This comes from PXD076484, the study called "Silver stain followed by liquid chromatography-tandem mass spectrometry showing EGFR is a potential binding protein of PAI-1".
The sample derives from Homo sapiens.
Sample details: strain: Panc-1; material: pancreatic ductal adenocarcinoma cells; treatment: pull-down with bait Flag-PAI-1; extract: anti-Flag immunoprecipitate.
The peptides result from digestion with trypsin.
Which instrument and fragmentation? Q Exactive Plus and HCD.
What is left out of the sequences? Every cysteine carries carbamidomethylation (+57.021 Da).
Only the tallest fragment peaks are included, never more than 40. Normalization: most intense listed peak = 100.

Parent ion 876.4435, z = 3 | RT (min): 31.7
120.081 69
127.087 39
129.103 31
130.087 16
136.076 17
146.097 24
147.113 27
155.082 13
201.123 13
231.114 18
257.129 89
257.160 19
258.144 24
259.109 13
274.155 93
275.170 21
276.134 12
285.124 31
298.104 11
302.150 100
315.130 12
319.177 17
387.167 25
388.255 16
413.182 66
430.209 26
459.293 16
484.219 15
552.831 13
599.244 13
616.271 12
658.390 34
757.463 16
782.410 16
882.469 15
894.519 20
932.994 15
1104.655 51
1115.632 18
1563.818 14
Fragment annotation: 147.113: y_1, 275.170: y_2, 388.255: y_3, 459.293: y_4, 658.390: y_6, 757.463: y_7, 894.519: y_8, 1104.655: y_10, 552.831: y_10++, 1563.818: y_14, 782.410: y_14++, 882.469: y_16++, 932.994: y_17++, 155.082: b_1, 302.150: b_2, 430.209: b_3, 616.271: b_5, 129.103: y_1-H2O, 130.087: y_1-NH3, 257.160: y_2-H2O, 258.144: y_2-NH3, 285.124: b_2-NH3, 413.182: b_3-NH3, 484.219: b_4-NH3, 599.244: b_5-NH3, 127.087: a_1, 274.155: a_2, 201.123: int. SL, 276.134: int. FQ, 315.130: int. QAD, 120.081: immonium F
Suggested sequence: [Delta:H(2)C(2)]-QFQADFTSLSDQEPLHVAQALQK (likely, 75%)
Observed mass: 2626.309 Da